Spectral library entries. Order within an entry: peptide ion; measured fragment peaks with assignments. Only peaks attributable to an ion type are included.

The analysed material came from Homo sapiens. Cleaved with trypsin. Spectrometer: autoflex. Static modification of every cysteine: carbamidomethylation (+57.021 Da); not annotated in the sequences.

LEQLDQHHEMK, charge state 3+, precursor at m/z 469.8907
278.154; 36% = y2 / 389.181; 30% = y3-18
462.702; 94% = y7(2+) / 519.244; 80% = y8(2+)
544.247; 67% = y4 / 565.756; 29% = b9(2+)
574.261; 29% = y9-18(2+) / 574.759; 100% = y9-17(2+)
631.274; 46% = b10(2+) / 638.781; 29% = y10-18(2+)
639.294; 36% = y10-17(2+) / 647.794; 73% = y10(2+)
681.309; 46% = y5 / 924.407; 34% = y7
Estimated probability: 99%